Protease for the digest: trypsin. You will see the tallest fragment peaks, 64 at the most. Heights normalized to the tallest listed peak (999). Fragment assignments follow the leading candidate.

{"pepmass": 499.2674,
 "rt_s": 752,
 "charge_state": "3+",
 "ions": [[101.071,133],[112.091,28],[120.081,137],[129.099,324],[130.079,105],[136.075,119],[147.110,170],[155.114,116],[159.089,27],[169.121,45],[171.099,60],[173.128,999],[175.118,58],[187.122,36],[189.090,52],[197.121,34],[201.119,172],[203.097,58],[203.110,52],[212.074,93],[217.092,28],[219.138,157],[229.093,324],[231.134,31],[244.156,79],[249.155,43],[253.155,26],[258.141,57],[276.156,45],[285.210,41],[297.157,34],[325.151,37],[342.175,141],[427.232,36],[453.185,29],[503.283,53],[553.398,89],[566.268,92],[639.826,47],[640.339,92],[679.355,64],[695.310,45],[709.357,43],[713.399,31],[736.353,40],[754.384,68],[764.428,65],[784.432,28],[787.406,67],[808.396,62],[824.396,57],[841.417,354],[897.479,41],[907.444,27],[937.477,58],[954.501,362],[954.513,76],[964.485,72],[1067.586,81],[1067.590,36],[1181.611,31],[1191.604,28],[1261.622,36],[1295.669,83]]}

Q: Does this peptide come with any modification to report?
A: No, none.

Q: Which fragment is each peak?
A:
* 147.11 = y(1) +K
* 276.16 = y(2) +E
* 503.28 = y(4) +NI
* 640.34 = y(5) +H
* 754.38 = y(6) +N
* 841.42 = y(7) +S
* 954.50 = y(8) +L
* 1067.59 = y(9) +I
* 1295.67 = y(11) +NN
* 824.40 = y(7)-NH3
* 937.48 = y(8)-NH3
* 639.83 = y(11)-NH3²⁺
* 297.16 = b(3)-H2O
* 173.13 = a(2)
* 229.09 = int. NN
* 342.18 = int. NNI
* 453.19 = int. SNHN

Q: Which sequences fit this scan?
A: TVNNILSNHNIEK 99%

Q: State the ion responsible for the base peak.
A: Assignment for m/z 173.128: a(2), i.e. the first 2 residues (TV), charge 1+, minus CO.

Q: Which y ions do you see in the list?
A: y1, y2, y4, y5, y6, y7, y8, y9 and y11.

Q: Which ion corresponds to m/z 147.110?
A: The peak at m/z 147.110 is the ion y(1), which here means the last residue (K), charge 1+.

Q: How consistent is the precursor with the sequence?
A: The calculated m/z comes out at 499.2670, for an error of +0.9 ppm.